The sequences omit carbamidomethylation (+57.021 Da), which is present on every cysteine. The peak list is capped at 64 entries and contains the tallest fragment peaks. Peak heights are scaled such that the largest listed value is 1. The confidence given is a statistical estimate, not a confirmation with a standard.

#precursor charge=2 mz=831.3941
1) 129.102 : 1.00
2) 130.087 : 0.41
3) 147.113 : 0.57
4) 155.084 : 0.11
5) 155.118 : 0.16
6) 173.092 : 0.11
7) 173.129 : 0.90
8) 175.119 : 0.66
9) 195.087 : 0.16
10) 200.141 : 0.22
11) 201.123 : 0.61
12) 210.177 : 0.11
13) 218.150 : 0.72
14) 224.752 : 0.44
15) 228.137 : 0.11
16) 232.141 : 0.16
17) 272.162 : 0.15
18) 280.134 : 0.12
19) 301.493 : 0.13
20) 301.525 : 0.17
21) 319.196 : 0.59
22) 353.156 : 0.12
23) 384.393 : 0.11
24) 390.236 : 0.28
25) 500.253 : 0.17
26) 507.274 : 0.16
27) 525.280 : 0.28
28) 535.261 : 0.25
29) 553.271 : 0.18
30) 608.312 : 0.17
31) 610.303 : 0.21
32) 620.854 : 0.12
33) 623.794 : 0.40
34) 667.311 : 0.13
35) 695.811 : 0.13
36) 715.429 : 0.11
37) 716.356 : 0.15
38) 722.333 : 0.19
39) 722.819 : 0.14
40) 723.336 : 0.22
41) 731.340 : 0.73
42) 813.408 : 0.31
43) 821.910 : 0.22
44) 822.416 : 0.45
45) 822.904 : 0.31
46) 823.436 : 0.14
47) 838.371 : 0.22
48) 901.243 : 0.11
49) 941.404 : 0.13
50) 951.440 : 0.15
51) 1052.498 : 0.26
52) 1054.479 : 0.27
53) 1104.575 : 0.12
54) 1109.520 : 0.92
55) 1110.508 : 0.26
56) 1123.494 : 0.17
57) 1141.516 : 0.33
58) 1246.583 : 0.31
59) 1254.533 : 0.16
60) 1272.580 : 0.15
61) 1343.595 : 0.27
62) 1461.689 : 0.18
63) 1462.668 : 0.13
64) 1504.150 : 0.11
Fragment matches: 147.113 (y1 +K), 218.150 (y2 +A), 319.196 (y3 +T), 390.236 (y4 +A), 608.312 (y6 +SM), 723.336 (y7 +D), 838.371 (y8 +D), 951.440 (y9 +L), 1052.498 (y10 +T), 1109.520 (y11 +G), 1246.583 (y12 +H), 623.794 (y12 2+), 667.311 (y13 2+ +S), 695.811 (y14 2+ +G), 1461.689 (y15 +A), 731.340 (y15 2+), 201.123 (b2 +TV), 272.162 (b3 +A), 553.271 (b6 +GSH), 610.303 (b7 +G), 1054.479 (b11), 1141.516 (b12 +S), 1343.595 (b14 +MA), 722.819 (b15 2+ +T), 129.102 (y1-H2O), 130.087 (y1-NH3), 200.141 (y2-H2O), 722.333 (y15-H2O 2+), 535.261 (b6-H2O), 1123.494 (b12-H2O), 1254.533 (b13-H2O), 173.129 (a2), 525.280 (a6), 155.084 (int(AT-H2O)), 173.092 (int(AT)), 195.087 (int(HG)), 228.137 (int(VAG)), 353.156 (int(AGSH))
Peptide: TVAGSHGTLDDSMATAK
Conf.: 0.99
Other candidates: none close
Precursor error: +0.6 ppm | Matched intensity: 70% | Bonds covered: 15 of 16 | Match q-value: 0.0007 | Protein's organism: Streptomyces peucetius | Observed mass: 1660.774 Da | Cleavage: one end was not made by the enzyme

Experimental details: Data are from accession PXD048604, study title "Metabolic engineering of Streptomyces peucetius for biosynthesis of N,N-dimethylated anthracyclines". Taxon: Streptomyces peucetius subsp. caesius. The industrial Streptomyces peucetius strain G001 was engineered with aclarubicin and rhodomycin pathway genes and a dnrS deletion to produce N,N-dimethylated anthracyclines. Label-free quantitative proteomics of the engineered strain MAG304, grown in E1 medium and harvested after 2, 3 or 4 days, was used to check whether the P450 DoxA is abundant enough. Digested with trypsin. Mass spectrometer: Q Exactive HF. Fragmentation method: HCD.